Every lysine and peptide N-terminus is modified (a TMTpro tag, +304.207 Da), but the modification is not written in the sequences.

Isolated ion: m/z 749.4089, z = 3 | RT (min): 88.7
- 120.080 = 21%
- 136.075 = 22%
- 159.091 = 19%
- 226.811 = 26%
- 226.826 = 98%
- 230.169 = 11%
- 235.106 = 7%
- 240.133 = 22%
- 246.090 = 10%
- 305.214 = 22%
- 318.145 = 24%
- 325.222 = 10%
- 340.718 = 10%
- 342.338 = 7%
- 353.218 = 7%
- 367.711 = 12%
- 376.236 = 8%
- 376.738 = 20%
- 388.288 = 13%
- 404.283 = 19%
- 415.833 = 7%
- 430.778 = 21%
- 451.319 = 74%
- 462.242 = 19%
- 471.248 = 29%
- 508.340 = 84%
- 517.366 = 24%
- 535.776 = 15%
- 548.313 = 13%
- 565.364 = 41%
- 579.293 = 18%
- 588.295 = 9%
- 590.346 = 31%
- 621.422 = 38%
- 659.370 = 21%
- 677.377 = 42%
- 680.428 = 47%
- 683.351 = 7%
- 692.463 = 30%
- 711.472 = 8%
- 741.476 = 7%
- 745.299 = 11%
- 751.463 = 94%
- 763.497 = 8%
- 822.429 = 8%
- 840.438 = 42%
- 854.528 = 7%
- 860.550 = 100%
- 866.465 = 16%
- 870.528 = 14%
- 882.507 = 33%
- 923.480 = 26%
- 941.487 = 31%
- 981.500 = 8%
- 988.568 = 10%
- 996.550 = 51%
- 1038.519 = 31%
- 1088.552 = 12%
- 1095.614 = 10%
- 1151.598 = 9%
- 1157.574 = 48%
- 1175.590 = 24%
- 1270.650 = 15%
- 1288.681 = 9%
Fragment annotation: 451.319 -> y1 +K; 565.364 -> y2 +N; 866.465 -> y4 +DW; 981.500 -> y5 +N(+0.98); 1038.519 -> y6 +G; 1151.598 -> y7 +L; 404.283 -> b1 +V; 517.366 -> b2 +L; 680.428 -> b3 +Y; 751.463 -> b4 +A; 882.507 -> b5 +M; 996.550 -> b6 +N; 1095.614 -> b7 +V; 367.711 -> y3-NH3++; 136.075 -> imm(Y); 159.091 -> imm(W); 305.214 -> tag ion
Candidate sequences:
  VLYAMNVLGN(+0.98)DWNK, 99%
PTMs: deamidation on N10; Theoretical neutral mass: 2245.2062 Da; Precursor error: -0.6 ppm; Explained intensity: 33%; Bonds covered: 12 of 13; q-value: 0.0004

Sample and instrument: Protein cleavage by trypsin. Measured on Orbitrap Fusion Lumos.